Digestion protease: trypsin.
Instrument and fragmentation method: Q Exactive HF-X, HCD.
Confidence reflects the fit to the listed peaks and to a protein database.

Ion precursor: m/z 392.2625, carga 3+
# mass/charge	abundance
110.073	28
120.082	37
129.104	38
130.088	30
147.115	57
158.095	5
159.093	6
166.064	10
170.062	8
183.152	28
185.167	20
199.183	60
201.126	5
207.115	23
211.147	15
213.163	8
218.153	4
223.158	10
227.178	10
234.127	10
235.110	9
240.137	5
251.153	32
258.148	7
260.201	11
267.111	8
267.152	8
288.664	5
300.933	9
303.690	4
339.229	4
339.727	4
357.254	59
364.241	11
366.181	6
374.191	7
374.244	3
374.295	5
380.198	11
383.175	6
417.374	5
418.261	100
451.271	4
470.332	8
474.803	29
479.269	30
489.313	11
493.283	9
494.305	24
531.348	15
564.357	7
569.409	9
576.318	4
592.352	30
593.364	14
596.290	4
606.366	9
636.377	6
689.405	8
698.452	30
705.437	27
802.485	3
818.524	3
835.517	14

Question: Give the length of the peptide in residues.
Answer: The peptide has 10 residues.

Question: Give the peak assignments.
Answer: 147.115 [y1], 260.201 [y2], 357.254 [y3], 569.409 [y5], 698.452 [y6], 835.517 [y7], 418.261 [y7^2+], 474.803 [y8^2+], 531.348 [y9^2+], 227.178 [b2], 606.366 [b5], 303.690 [b5^2+], 705.437 [b6], 818.524 [b7], 129.104 [y1-H2O], 130.088 [y1-NH3], 199.183 [a2], 183.152 [internal IP-CO], 185.167 [internal VI-CO], 211.147 [internal IP], 213.163 [internal VI], 223.158 [internal LH-CO], 251.153 [internal LH], 267.111 [internal HE], 364.241 [internal ILH], 366.181 [internal HEV], 380.198 [internal LHE], 479.269 [internal LHEV], 493.283 [internal ILHE], 110.073 [imm(H)]

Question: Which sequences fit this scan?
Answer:
1. IILHEVIPIK (0.99)

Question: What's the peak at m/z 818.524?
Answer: The ion at m/z 818.524 is b7, corresponding to the first 7 residues (IILHEVI), charge 1+.